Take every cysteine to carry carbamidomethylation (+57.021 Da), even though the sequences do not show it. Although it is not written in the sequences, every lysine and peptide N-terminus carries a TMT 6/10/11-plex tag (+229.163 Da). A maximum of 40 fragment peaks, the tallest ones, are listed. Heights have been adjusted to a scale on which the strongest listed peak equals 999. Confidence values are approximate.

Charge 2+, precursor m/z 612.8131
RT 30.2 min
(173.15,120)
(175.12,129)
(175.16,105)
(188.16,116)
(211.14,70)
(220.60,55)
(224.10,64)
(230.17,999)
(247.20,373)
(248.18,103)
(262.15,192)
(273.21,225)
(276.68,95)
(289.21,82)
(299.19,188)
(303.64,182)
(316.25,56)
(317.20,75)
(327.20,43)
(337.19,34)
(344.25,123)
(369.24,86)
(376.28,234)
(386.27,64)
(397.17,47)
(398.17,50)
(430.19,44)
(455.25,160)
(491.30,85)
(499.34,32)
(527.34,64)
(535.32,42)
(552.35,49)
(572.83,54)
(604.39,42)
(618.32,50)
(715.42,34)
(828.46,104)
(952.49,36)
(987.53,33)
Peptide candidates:
1) S[Phospho]PIINESR (confidence 90%)
Elemental formula: C46[13C]4H87N13[15N]O19P; Calculated mass: 1223.6114 Da; Mass error: +0.2 ppm; Measured neutral mass: 1223.612 Da
Peak annotations: {"175.12": "y1", "262.15": "y2", "618.32": "y5", "828.46": "y7", "397.17": "b1", "230.17": "tag ion"}

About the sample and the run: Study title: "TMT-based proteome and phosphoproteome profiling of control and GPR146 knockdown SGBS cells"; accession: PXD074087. The sample analysed here came from Homo sapiens. Experimental condition: strain: SGBS; material: preadipocyte cells; extract: TiO2-enriched phosphopeptides; multiplexed conditions: control and GPR146 knockdown, 3 replicates each. The peptides come from proteins digested with trypsin. These are HCD spectra acquired on Orbitrap Fusion Lumos.